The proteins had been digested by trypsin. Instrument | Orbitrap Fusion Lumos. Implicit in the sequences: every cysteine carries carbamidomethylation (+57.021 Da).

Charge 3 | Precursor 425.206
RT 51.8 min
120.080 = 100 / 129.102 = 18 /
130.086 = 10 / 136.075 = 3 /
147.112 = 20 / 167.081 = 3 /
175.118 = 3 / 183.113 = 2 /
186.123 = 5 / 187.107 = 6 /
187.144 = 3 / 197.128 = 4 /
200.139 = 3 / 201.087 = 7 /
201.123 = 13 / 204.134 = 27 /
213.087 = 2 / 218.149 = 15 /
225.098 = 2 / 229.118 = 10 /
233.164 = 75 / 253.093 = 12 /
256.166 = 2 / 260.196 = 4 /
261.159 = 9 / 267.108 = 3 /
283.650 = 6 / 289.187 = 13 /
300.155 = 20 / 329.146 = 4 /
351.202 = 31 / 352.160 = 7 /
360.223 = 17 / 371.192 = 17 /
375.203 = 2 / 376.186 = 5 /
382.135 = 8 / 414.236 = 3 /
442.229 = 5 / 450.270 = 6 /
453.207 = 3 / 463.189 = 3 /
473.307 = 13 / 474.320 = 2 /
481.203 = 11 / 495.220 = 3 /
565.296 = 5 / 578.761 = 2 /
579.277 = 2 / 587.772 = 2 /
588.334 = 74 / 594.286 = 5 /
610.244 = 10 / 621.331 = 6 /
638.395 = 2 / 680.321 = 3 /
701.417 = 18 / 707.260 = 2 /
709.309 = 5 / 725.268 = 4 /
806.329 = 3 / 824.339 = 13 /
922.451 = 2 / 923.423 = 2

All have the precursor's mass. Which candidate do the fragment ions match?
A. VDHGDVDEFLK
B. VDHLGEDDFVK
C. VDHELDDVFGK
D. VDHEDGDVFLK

Candidate C.

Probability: 99%
Peaks accounted for: 147.11: y_1, 204.13: y_2, 351.20: y_3, 450.27: y_4, 565.30: y_5, 680.32: y_6, 922.45: y_8, 587.77: y_10++, 352.16: b_3, 481.20: b_4, 594.29: b_5, 709.31: b_6, 824.34: b_7, 129.10: y_1-H2O, 130.09: y_1-NH3, 186.12: y_2-H2O, 578.76: y_10-H2O++, 463.19: b_4-H2O, 806.33: b_7-H2O, 453.21: b_8-H2O++, 187.11: a_2, 382.14: int(DHE), 495.22: int(DHEL), 120.08: immonium F
Likely co-fragmented peptide: FIDIAAAK, charge 2, m/z 424.75; its peaks: 218.15: y_2, 261.16: b_2, 289.19: y_3, 360.22: y_4, 376.19: b_3, 473.31: y_5, 588.33: y_6, 701.42: y_7